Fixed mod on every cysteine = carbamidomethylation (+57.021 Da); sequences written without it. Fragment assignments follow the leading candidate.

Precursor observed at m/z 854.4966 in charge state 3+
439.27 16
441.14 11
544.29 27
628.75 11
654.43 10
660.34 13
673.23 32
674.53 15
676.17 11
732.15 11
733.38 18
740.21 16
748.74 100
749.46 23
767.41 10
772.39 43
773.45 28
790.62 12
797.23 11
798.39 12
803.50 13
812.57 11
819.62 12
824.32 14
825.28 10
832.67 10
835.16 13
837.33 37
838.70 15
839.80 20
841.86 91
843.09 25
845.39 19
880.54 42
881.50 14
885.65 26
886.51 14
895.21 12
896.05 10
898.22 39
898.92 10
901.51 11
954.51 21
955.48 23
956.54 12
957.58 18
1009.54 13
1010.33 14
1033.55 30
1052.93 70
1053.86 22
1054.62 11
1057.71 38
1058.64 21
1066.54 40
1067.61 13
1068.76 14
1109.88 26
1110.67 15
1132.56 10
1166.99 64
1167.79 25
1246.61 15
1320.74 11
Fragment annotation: 544.29 y5, 673.23 y6, 772.39 y7, 956.54 y9, 1057.71 y10, 748.74 y15++, 841.86 y17++, 898.22 y18++, 954.51 y19++, 1052.93 y21++, 1109.88 y22++, 1166.99 y23++, 654.43 b6, 767.41 b7, 880.54 b8, 1066.54 b10, 660.34 b13++, 803.50 b16++, 1009.54 b20++, 881.50 b8 isotope, 1058.64 y10 isotope, 1067.61 b10 isotope
Likeliest peptide: TKNNPVLIGEPGVGKTAIVEGLAQR (99%)
Modifications: none | Formula: C112H193N33O35 | Theoretical neutral mass: 2560.4337 Da | Bonds covered: 13 of 24 | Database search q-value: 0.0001 | Neutral mass: 2560.468 Da

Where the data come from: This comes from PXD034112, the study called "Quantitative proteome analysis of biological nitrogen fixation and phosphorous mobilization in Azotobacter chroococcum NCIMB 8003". Label-free quantitative proteomics of the free-living diazotroph Azotobacter chroococcum grown under nitrogen-fixing (diazotrophic) and/or phosphorus-mobilizing conditions. Cells were sampled at matched growth and consumption rates to compare proteome changes between conditions. The dataset was later reanalysed to test how statistical methods affect functional enrichment. The sample: organism: Azotobacter chroococcum; strain: NCIMB 8003; material: cells. Proteins were subjected to digestion with trypsin. Run on Orbitrap Fusion, fragmented with CID. Expect fragment mass errors of up to 0.5 m/z.